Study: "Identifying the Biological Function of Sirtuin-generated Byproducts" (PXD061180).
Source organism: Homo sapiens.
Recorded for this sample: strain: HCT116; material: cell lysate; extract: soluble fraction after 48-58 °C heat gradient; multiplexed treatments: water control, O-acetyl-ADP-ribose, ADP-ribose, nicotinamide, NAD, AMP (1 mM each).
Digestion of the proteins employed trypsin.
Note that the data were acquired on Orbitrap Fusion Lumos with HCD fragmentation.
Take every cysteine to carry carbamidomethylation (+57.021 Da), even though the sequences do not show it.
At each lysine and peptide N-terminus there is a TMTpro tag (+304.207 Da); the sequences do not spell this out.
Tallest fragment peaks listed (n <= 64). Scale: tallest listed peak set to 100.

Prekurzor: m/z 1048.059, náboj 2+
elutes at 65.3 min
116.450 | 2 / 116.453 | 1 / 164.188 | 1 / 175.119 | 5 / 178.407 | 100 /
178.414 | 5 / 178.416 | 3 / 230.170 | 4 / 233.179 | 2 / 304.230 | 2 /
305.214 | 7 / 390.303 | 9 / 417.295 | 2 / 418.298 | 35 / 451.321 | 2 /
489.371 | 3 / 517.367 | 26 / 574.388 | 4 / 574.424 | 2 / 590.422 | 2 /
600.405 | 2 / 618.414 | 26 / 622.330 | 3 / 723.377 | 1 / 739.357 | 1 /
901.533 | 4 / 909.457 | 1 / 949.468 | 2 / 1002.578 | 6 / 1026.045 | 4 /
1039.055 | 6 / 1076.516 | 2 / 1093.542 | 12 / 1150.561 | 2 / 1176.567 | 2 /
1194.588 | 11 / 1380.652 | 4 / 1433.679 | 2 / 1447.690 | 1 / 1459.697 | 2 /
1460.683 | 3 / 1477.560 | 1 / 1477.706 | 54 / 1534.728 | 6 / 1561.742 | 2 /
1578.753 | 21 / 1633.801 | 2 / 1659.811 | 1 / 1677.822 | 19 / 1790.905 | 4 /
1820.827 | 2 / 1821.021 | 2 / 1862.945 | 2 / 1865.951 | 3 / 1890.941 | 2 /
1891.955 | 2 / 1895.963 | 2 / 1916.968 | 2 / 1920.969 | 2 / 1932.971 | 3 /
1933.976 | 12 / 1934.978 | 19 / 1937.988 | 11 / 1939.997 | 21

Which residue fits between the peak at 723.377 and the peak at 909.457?
Taking the difference yields 186.080, in agreement with tryptophan (W), residue mass 186.079.

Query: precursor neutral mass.
Multiplying (m/z − 1.00728) by 2 gives a neutral mass of 2094.103 Da.

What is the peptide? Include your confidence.
LVTPGETPSWTGSGFVR (99%)

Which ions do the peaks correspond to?
| m/z | ion |
|---|---|
| 1477.71 | y14 |
| 418.30 | b1 |
| 517.37 | b2 |
| 618.41 | b3 |
| 1578.75 | y15 |
| 1677.82 | y16 |
| 1093.54 | y10 |
| 1194.59 | y11 |
| 390.30 | a1 |
| 305.21 | whole tag |
| 1002.58 | b7 |
| 1039.06 | parent-H2O(2+) |
| 175.12 | y1 |
| 1380.65 | y13 |
| 901.53 | b6 |
| 489.37 | a2 |
| 622.33 | y6 |
| 1460.68 | y14-NH3 |
| 600.41 | b3-H2O |
| 590.42 | a3 |
| 1459.70 | y14-H2O |
| 1076.52 | y10-NH3 |
| 909.46 | y8 |
| 723.38 | y7 |
| 1659.81 | y16-H2O |
| 739.36 | y14(2+) |

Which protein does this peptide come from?
Laminin subunit beta-2 (LAMB2, P55268), residues 585 to 601.

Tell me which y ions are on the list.
y1, y6, y7, y8, y10, y11, y13, y14, y15 and y16.